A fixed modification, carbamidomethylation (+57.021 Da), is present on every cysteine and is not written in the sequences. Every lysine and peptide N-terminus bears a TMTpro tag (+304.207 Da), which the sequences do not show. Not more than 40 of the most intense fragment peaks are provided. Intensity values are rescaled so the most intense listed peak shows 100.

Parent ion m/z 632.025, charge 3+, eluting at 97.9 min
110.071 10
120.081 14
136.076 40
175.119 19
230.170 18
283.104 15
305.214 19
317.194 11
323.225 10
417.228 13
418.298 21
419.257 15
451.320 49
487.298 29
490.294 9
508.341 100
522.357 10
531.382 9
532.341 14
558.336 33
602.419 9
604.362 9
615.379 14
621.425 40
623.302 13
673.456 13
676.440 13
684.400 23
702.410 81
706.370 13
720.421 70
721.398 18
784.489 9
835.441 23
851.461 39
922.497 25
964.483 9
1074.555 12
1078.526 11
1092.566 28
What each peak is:
  451.320 y1+
  508.341 y2+
  621.425 y3+
  784.489 y4+
  419.257 b1+
  532.341 b2+
  720.421 b4+
  851.461 b5+
  922.497 b6+
  615.379 b3-H2O+
  702.410 b4-H2O+
  1092.566 b8-H2O+
  136.076 Y immonium
  305.214 whole tag
Putative IDs:
* NLTSMATSYLGK [0.99]
Share of listed intensity explained: 58% | Backbone bonds with an ion: 9 of 11 | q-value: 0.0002 | Source protein: Golgi apparatus membrane protein TVP23 homolog B (Tvp23b, Q9D8T4) | Protein positions: 181-192 | Observed mass: 1893.053 Da

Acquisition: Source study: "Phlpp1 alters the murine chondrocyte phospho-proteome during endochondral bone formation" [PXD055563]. Origin (species): Mus musculus. The sample: material: chondrocytes; extract: total protein (unenriched); fraction: 07. Protein digestion was performed with trypsin. Instrument used: Orbitrap Fusion Lumos.